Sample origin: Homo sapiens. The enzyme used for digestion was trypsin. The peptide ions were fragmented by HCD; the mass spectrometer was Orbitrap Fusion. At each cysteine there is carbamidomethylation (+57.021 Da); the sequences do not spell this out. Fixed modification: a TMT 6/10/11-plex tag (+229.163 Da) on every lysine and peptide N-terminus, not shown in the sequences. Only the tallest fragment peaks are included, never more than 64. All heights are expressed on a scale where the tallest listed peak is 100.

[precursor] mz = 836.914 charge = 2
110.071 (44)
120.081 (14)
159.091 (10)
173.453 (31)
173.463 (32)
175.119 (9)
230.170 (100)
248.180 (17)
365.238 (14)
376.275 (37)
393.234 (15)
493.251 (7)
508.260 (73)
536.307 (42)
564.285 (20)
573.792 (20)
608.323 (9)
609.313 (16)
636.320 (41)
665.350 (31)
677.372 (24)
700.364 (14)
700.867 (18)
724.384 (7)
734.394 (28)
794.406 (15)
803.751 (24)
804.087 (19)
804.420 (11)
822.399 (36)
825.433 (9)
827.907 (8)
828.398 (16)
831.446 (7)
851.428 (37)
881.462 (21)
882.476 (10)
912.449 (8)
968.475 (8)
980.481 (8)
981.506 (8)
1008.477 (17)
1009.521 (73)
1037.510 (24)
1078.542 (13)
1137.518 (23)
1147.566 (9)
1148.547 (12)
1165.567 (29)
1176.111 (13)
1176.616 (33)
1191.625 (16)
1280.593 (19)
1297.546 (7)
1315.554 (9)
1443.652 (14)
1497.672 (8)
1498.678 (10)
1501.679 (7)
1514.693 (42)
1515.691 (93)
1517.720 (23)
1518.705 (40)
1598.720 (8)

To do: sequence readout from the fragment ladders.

The precursor sits at m/z 836.914 with charge 2+, so the neutral mass is 1671.813 Da.

y ions in order from the C-terminus, measured from water plus a proton (19.018):
y1 376.275: +357.257 = K(+229.16)
y2 536.307: +160.032 = C(+57.02)
y3 665.350: +129.043 = E
y4 851.428: +186.078 = W
y5 1037.510: +186.082 = W
y6 1165.567: +128.057 = Q
y7 1280.593: +115.026 = D
From the final y ion to the whole peptide (MH+): 392.23 = Y with the terminal +229.16

Start at 1.007 (a proton) and follow the b series from the N-terminus:
b1 393.234: +392.227 = Y with the terminal +229.16
b2 508.260: +115.026 = D
b3 636.320: +128.060 = Q
b4 822.399: +186.079 = W
b5 1008.477: +186.078 = W
b6 1137.518: +129.041 = E
b7 1297.546: +160.028 = C(+57.02)
Going from the last b ion to the whole peptide (MH+ minus water): 357.26 = K(+229.16)

YDQWWECK is the matched peptide, and its calculated mass is 1671.812 Da.

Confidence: 0.99
Fragment annotation: 159.091 W immonium | 230.170 cleaved tag | 365.238 a1 | 376.275 y1 | 393.234 b1 | 508.260 b2 | 536.307 y2 | 608.323 a3 | 636.320 b3 | 665.350 y3 | 794.406 a4 | 822.399 b4 | 827.907 precursor-H2O 2+ | 828.398 precursor-NH3 2+ | 851.428 y4 | 980.481 a5 | 1008.477 b5 | 1037.510 y5 | 1137.518 b6 | 1148.547 y6-NH3 | 1165.567 y6 | 1280.593 y7 | 1297.546 b7